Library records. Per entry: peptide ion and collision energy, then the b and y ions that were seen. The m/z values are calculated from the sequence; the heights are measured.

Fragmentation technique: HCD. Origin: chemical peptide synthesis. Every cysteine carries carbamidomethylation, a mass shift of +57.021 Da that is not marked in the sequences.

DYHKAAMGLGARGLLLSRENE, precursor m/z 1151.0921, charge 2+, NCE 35
peak_mz 416.1565 relInt 44 assignment b3; peak_mz 544.2514 relInt 19 assignment b4; peak_mz 615.2885 relInt 19 assignment b5; peak_mz 634.2791 relInt 6 assignment y5; peak_mz 686.3256 relInt 19 assignment b6; peak_mz 817.3661 relInt 6 assignment b7; peak_mz 879.4700 relInt 6 assignment y17^2+; peak_mz 943.5175 relInt 6 assignment y18^2+; peak_mz 1012.0469 relInt 12 assignment y19^2+; peak_mz 1020.5440 relInt 12 assignment b19^2+;
peak_mz 1030.5527 relInt 19 assignment y9; peak_mz 1077.5654 relInt 19 assignment b20^2+; peak_mz 1093.5786 relInt 100 assignment y20^2+

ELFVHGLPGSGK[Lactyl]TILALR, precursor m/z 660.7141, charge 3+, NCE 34
peak_mz 175.1190 relInt 25 assignment y1; peak_mz 243.1339 relInt 10 assignment b2; peak_mz 288.2030 relInt 23 assignment y2; peak_mz 359.2401 relInt 30 assignment y3; peak_mz 390.2024 relInt 6 assignment b3; peak_mz 472.3242 relInt 64 assignment y4; peak_mz 585.4083 relInt 55 assignment y5; peak_mz 592.8535 relInt 15 assignment y11^2+; peak_mz 626.3297 relInt 8 assignment b5; peak_mz 683.3511 relInt 23 assignment b6;
peak_mz 686.4559 relInt 100 assignment y6; peak_mz 698.3670 relInt 3 assignment b13^2+; peak_mz 796.4352 relInt 43 assignment b7; peak_mz 886.5720 relInt 6 assignment y7; peak_mz 943.5935 relInt 12 assignment y8; peak_mz 950.5094 relInt 3 assignment b9; peak_mz 1030.6255 relInt 4 assignment y9; peak_mz 1087.6470 relInt 11 assignment y10; peak_mz 1094.5629 relInt 33 assignment b11; peak_mz 1184.6997 relInt 14 assignment y11;
peak_mz 1294.6790 relInt 3 assignment b12

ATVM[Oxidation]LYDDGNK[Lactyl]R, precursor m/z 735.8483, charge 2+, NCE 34
peak_mz 173.0921 relInt 11 assignment b2; peak_mz 175.1190 relInt 16 assignment y1; peak_mz 272.1605 relInt 11 assignment b3; peak_mz 375.2350 relInt 4 assignment y2; peak_mz 419.1959 relInt 15 assignment b4; peak_mz 470.2120 relInt 2 assignment y7^2+; peak_mz 489.2780 relInt 3 assignment y3; peak_mz 532.2800 relInt 2 assignment b5; peak_mz 546.2994 relInt 53 assignment y4; peak_mz 600.2717 relInt 2 assignment y9^2+;
peak_mz 649.8059 relInt 1 assignment y10^2+; peak_mz 661.3264 relInt 41 assignment y5; peak_mz 695.3433 relInt 2 assignment b6; peak_mz 776.3533 relInt 58 assignment y6; peak_mz 939.4166 relInt 100 assignment y7; peak_mz 1052.5007 relInt 72 assignment y8; peak_mz 1199.5361 relInt 17 assignment y9; peak_mz 1298.6045 relInt 3 assignment y10

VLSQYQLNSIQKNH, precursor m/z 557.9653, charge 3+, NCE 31
peak_mz 156.0768 relInt 100 assignment y1; peak_mz 213.1598 relInt 29 assignment b2; peak_mz 270.1197 relInt 9 assignment y2; peak_mz 300.1918 relInt 3 assignment b3; peak_mz 363.6983 relInt 2 assignment y6^2+; peak_mz 398.2146 relInt 10 assignment y3; peak_mz 420.7198 relInt 2 assignment y7^2+; peak_mz 428.2504 relInt 2 assignment b4; peak_mz 477.2618 relInt 7 assignment y8^2+; peak_mz 526.2732 relInt 10 assignment y4;
peak_mz 541.2911 relInt 8 assignment y9^2+; peak_mz 591.3137 relInt 2 assignment b5; peak_mz 622.8228 relInt 31 assignment y10^2+; peak_mz 639.3573 relInt 6 assignment y5; peak_mz 686.8521 relInt 8 assignment y11^2+; peak_mz 719.3723 relInt 2 assignment b6; peak_mz 726.3893 relInt 9 assignment y6; peak_mz 730.3680 relInt 71 assignment y12^2+; peak_mz 758.9095 relInt 2 assignment b13^2+; peak_mz 786.9101 relInt 13 assignment y13^2+;
peak_mz 840.4323 relInt 13 assignment y7; peak_mz 953.5163 relInt 12 assignment y8; peak_mz 1081.5748 relInt 5 assignment y9; peak_mz 1244.6382 relInt 5 assignment y10

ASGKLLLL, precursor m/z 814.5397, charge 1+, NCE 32
peak_mz 159.0764 relInt 4 assignment b2; peak_mz 245.1860 relInt 4 assignment y2; peak_mz 344.1928 relInt 30 assignment b4; peak_mz 457.2769 relInt 95 assignment b5; peak_mz 570.3610 relInt 100 assignment b6; peak_mz 599.4490 relInt 3 assignment y5; peak_mz 656.4705 relInt 3 assignment y6; peak_mz 683.4450 relInt 56 assignment b7

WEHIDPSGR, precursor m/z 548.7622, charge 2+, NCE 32
peak_mz 175.1190 relInt 6 assignment y1; peak_mz 316.1292 relInt 4 assignment b2; peak_mz 391.2012 relInt 77 assignment y7^2+; peak_mz 416.2252 relInt 100 assignment y4; peak_mz 453.1881 relInt 22 assignment b3; peak_mz 455.7225 relInt 9 assignment y8^2+; peak_mz 531.2521 relInt 33 assignment y5; peak_mz 566.2722 relInt 4 assignment b4; peak_mz 644.3362 relInt 26 assignment y6; peak_mz 681.2991 relInt 10 assignment b5;
peak_mz 781.3951 relInt 21 assignment y7; peak_mz 910.4377 relInt 5 assignment y8

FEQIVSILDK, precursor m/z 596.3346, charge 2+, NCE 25
peak_mz 147.1128 relInt 7 assignment y1; peak_mz 262.1397 relInt 26 assignment y2; peak_mz 277.1183 relInt 74 assignment b2; peak_mz 375.2238 relInt 28 assignment y3; peak_mz 405.1768 relInt 64 assignment b3; peak_mz 458.2791 relInt 31 assignment y8^2+; peak_mz 488.3079 relInt 10 assignment y4; peak_mz 518.2609 relInt 28 assignment b4; peak_mz 522.8004 relInt 8 assignment y9^2+; peak_mz 575.3399 relInt 69 assignment y5;
peak_mz 617.3293 relInt 17 assignment b5; peak_mz 674.4083 relInt 88 assignment y6; peak_mz 704.3614 relInt 3 assignment b6; peak_mz 787.4924 relInt 65 assignment y7; peak_mz 817.4454 relInt 3 assignment b7; peak_mz 915.5510 relInt 100 assignment y8; peak_mz 930.5295 relInt 5 assignment b8; peak_mz 1044.5935 relInt 10 assignment y9

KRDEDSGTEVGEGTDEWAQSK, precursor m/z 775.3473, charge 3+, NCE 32
peak_mz 147.1128 relInt 10 assignment y1; peak_mz 234.1448 relInt 32 assignment y2; peak_mz 362.2034 relInt 17 assignment y3; peak_mz 400.2303 relInt 4 assignment b3; peak_mz 433.2405 relInt 45 assignment y4; peak_mz 445.2041 relInt 18 assignment b8^2+; peak_mz 509.7254 relInt 100 assignment b9^2+; peak_mz 559.2596 relInt 34 assignment b10^2+; peak_mz 587.7704 relInt 17 assignment b11^2+; peak_mz 619.3198 relInt 38 assignment y5;
peak_mz 644.2998 relInt 28 assignment b5; peak_mz 652.2917 relInt 21 assignment b12^2+; peak_mz 680.8024 relInt 10 assignment b13^2+; peak_mz 731.3318 relInt 16 assignment b6; peak_mz 748.3624 relInt 21 assignment y6; peak_mz 788.3533 relInt 19 assignment b7; peak_mz 788.8397 relInt 5 assignment b15^2+; peak_mz 853.3610 relInt 5 assignment b16^2+; peak_mz 863.3893 relInt 34 assignment y7; peak_mz 889.4010 relInt 16 assignment b8;
peak_mz 964.4371 relInt 22 assignment y8; peak_mz 981.9193 relInt 7 assignment b18^2+; peak_mz 1018.4436 relInt 89 assignment b9; peak_mz 1021.4585 relInt 82 assignment y9; peak_mz 1117.5120 relInt 23 assignment b10; peak_mz 1150.5011 relInt 23 assignment y10; peak_mz 1174.5334 relInt 15 assignment b11; peak_mz 1207.5226 relInt 98 assignment y11; peak_mz 1303.5760 relInt 6 assignment b12; peak_mz 1306.5909 relInt 16 assignment y12;
peak_mz 1576.6721 relInt 3 assignment b15

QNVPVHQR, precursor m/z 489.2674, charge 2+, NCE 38
peak_mz 175.1190 relInt 56 assignment y1; peak_mz 243.1088 relInt 30 assignment b2; peak_mz 303.1775 relInt 12 assignment y2; peak_mz 440.2365 relInt 23 assignment y3; peak_mz 539.3049 relInt 9 assignment y4; peak_mz 636.3576 relInt 100 assignment y5; peak_mz 735.4260 relInt 10 assignment y6

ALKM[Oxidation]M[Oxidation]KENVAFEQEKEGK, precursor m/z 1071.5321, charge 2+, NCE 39
peak_mz 147.1128 relInt 11 assignment y1; peak_mz 185.1284 relInt 18 assignment b2; peak_mz 204.1343 relInt 59 assignment y2; peak_mz 313.2234 relInt 30 assignment b3; peak_mz 333.1768 relInt 62 assignment y3; peak_mz 460.2588 relInt 27 assignment b4; peak_mz 461.2718 relInt 100 assignment y4; peak_mz 590.3144 relInt 46 assignment y5; peak_mz 847.4156 relInt 49 assignment y7; peak_mz 994.4840 relInt 45 assignment y8;
peak_mz 1065.5211 relInt 84 assignment y9; peak_mz 1164.5895 relInt 14 assignment y10; peak_mz 1278.6324 relInt 36 assignment y11; peak_mz 1407.6750 relInt 32 assignment y12; peak_mz 1535.7700 relInt 16 assignment y13

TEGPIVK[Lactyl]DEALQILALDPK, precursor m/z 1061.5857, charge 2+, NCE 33
peak_mz 147.1128 relInt 18 assignment y1; peak_mz 231.0975 relInt 10 assignment b2; peak_mz 244.1656 relInt 100 assignment y2; peak_mz 288.1190 relInt 12 assignment b3; peak_mz 359.1925 relInt 8 assignment y3; peak_mz 385.1718 relInt 7 assignment b4; peak_mz 472.2766 relInt 11 assignment y4; peak_mz 498.2558 relInt 17 assignment b5; peak_mz 543.3137 relInt 24 assignment y5; peak_mz 597.3243 relInt 9 assignment b6;
peak_mz 656.3978 relInt 22 assignment y6; peak_mz 769.4818 relInt 12 assignment y7; peak_mz 897.5404 relInt 14 assignment y8; peak_mz 1010.6245 relInt 16 assignment y9; peak_mz 1081.6616 relInt 12 assignment y10; peak_mz 1210.7042 relInt 12 assignment y11; peak_mz 1325.7311 relInt 34 assignment y12; peak_mz 1525.8472 relInt 44 assignment y13; peak_mz 1624.9156 relInt 18 assignment y14

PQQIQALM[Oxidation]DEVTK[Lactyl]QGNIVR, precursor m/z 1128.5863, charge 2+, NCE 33
peak_mz 175.1190 relInt 20 assignment y1; peak_mz 226.1186 relInt 53 assignment b2; peak_mz 274.1874 relInt 5 assignment y2; peak_mz 354.1772 relInt 100 assignment b3; peak_mz 467.2613 relInt 26 assignment b4; peak_mz 558.3358 relInt 17 assignment y5; peak_mz 595.3198 relInt 10 assignment b5; peak_mz 608.3383 relInt 15 assignment y10^2+; peak_mz 666.3569 relInt 24 assignment b6; peak_mz 686.3944 relInt 19 assignment y6;
peak_mz 886.5105 relInt 13 assignment y7; peak_mz 987.5582 relInt 30 assignment y8; peak_mz 1086.6266 relInt 22 assignment y9; peak_mz 1215.6692 relInt 29 assignment y10; peak_mz 1330.6962 relInt 31 assignment y11; peak_mz 1477.7316 relInt 8 assignment y12; peak_mz 1590.8156 relInt 8 assignment y13; peak_mz 1661.8527 relInt 15 assignment y14; peak_mz 1789.9113 relInt 6 assignment y15

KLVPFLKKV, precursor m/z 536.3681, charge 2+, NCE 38
peak_mz 118.0863 relInt 16 assignment y1; peak_mz 242.1863 relInt 100 assignment b2; peak_mz 246.1812 relInt 53 assignment y2; peak_mz 341.2547 relInt 39 assignment b3; peak_mz 366.2444 relInt 8 assignment y6^2+; peak_mz 374.2762 relInt 47 assignment y3; peak_mz 487.3603 relInt 16 assignment y4; peak_mz 585.3759 relInt 24 assignment b5; peak_mz 634.4286 relInt 11 assignment y5; peak_mz 698.4600 relInt 11 assignment b6;
peak_mz 731.4814 relInt 63 assignment y6; peak_mz 830.5499 relInt 18 assignment y7